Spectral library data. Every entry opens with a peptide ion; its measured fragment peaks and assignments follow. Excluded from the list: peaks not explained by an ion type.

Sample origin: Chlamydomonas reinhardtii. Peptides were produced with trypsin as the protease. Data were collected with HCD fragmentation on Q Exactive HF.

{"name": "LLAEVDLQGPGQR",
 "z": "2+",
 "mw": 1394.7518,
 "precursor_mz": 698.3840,
 "mzs": [102.055, 175.119, 199.181, 227.175, 298.213, 300.155, 314.171, 399.260, 427.255, 440.229, 457.251, 514.272, 625.309, 642.333, 755.413, 870.438, 969.509, 1098.546, 1169.594],
 "intensities": [73, 271, 999, 641, 204, 83, 135, 86, 89, 99, 169, 547, 139, 311, 390, 608, 402, 170, 630],
 "label": ["E immonium", "y1", "a2", "b2", "b3", "internal AEV", "internal LAE", "a4", "b4", "y4-NH3", "y4", "y5", "y6-NH3", "y6", "y7", "y8", "y9", "y10", "y11"]}
Posterior probability: 99%

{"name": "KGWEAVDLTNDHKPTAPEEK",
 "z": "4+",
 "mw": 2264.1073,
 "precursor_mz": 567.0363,
 "mzs": [110.072, 129.102, 130.086, 147.113, 159.092, 169.097, 258.145, 276.157, 356.145, 372.200, 373.151, 450.245, 468.182, 483.234, 495.233, 501.245, 502.251, 518.775, 544.286, 554.272, 572.283, 624.796, 633.308, 671.354, 674.821, 675.327, 740.376, 753.375, 771.388, 786.379, 797.887],
 "intensities": [367, 806, 234, 264, 129, 188, 329, 358, 177, 86, 159, 142, 113, 146, 118, 390, 793, 240, 120, 239, 999, 94, 168, 263, 115, 175, 214, 107, 950, 842, 338],
 "label": ["H immonium", "y1-H2O", "y1-NH3", "y1", "W immonium", "b2-NH3", "y2-H2O", "y2", "internal PEE", "b3", "internal GWE", "y8 2+", "internal TNDH", "b4-H2O", "internal NDHK", "b4", "y4", "y9 2+", "a5", "b5-H2O", "b5", "y11-NH3 2+", "y11 2+", "b6", "b12-H2O 2+", "y12-NH3 2+", "y13 2+", "y7-H2O", "y7", "b7", "y14 2+"]}
Posterior probability: 99%